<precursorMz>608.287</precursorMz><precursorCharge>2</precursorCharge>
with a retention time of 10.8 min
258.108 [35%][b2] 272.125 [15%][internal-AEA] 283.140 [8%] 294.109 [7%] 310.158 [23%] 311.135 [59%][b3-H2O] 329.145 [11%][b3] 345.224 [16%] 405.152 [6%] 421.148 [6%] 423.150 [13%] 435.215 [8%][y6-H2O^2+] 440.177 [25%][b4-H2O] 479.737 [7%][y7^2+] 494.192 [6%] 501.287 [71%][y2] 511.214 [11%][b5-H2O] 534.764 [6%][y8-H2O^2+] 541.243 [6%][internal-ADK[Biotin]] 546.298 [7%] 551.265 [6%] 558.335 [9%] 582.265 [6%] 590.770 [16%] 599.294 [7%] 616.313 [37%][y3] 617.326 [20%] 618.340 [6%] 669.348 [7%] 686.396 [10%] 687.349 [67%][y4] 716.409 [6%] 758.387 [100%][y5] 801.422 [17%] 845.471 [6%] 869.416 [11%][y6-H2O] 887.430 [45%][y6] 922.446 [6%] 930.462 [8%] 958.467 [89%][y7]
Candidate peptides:
1. EQAEAADK[Biotin]K, probability 0.85
2. EQAEAADKK[Biotin], probability 0.05
Monoisotopic mass: 1214.5601 Da
Bonds covered: 6 of 8
Protein: Pyruvate dehydrogenase E1 component subunit alpha (pdhA, A0AAE6FZ56)

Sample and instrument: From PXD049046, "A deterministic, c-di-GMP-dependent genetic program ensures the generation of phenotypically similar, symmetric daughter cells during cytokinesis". Species: Myxococcus xanthus. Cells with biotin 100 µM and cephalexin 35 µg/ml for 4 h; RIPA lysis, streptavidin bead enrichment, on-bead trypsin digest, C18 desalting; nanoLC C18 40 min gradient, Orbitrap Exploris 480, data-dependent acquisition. Proteolytic enzyme: trypsin. Measured on Orbitrap Exploris 480 (HCD).